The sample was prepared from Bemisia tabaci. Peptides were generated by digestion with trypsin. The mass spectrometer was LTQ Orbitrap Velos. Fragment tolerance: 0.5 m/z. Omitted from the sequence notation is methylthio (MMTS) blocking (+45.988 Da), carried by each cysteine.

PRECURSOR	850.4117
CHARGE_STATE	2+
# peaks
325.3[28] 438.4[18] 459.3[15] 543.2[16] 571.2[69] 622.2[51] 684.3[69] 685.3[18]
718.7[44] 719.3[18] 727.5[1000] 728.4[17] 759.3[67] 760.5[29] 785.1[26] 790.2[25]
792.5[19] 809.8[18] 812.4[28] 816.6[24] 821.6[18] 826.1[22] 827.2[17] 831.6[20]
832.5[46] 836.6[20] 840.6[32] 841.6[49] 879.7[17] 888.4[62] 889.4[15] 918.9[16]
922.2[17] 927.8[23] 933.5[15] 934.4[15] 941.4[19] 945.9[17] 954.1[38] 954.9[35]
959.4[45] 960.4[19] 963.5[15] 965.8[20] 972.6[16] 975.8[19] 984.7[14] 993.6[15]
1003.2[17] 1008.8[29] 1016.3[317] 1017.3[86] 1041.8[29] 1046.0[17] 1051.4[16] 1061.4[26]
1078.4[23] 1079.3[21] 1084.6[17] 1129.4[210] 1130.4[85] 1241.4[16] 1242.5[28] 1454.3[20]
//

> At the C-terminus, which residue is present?
Arginine, i.e. R.

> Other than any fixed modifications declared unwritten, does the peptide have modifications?
No reportable modification.

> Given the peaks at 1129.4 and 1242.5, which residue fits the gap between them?
That is a gap of 113.1, so it matches leucine or isoleucine (L/I) (residue mass 113.1).

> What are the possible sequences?
MDPNIIGAEHYNVAR
Reliability: near certain

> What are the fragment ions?
b5 571.2
y5 622.2
b6 684.3
b6 M+1 685.3
y13^2 727.5
y6 759.3
y6 M+1 760.5
b8 812.4
y7 888.4
y7 M+1 889.4
y8 959.4
y8 M+1 960.4
y9 1016.3
y9 M+1 1017.3
b10-NH3 1061.4
b10 1078.4
y10 1129.4
y10 M+1 1130.4
y11 1242.5

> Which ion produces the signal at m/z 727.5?
m/z 727.5 is identified as y13^2, representing the last 13 residues (PNIIGAEHYNVAR), charge 2+.

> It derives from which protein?
ATP synthase subunit beta (BEMITA_LOCUS2140, A0A9P0A2J4), residues 400 to 414.

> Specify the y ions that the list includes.
y5, y6, y7, y8, y9, y10, y11 and y13.